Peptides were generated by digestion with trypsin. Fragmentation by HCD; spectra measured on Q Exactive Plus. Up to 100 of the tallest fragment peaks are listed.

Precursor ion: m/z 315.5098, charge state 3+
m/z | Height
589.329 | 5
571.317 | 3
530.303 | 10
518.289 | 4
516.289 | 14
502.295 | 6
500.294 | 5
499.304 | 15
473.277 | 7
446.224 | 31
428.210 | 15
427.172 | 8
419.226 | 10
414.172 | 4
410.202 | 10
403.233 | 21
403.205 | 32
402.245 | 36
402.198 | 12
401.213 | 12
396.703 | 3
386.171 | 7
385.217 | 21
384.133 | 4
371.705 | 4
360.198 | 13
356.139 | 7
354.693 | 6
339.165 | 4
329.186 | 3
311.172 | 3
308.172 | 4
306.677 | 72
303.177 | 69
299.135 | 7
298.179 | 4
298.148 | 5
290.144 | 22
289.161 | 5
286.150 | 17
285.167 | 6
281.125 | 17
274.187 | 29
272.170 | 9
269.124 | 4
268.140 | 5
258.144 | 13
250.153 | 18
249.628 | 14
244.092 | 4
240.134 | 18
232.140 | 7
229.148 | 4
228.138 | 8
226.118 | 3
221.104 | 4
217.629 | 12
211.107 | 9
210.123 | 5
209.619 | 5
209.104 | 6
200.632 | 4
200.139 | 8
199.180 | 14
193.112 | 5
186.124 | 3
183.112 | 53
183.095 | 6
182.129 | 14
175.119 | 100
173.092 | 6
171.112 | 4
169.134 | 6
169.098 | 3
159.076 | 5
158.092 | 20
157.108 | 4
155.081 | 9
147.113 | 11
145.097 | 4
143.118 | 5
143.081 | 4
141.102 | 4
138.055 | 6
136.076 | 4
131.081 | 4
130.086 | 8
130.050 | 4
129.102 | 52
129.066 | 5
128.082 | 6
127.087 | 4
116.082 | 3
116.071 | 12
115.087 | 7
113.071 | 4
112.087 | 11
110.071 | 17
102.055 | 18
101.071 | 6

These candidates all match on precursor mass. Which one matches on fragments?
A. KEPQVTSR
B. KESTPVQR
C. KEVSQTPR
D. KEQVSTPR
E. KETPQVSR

Answer: B (KESTPVQR). Matched b and y ion counts: 2 for A, 8 for B, 3 for C, 3 for D and 2 for E.

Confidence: confident, 99%
Explained peaks: 101.071 imm(Q); 102.055 imm(E); 112.087 imm(R-NH3); 157.108 y1-H2O; 158.092 y1-NH3; 173.092 b3++; 175.119 y1; 193.112 y3-NH3++; 240.134 b2-H2O; 250.153 y4++; 258.144 b2; 285.167 y2-H2O; 286.150 y2-NH3; 303.177 y2; 385.217 y3-NH3; 402.245 y3; 428.210 b4-H2O; 446.224 b4; 499.304 y4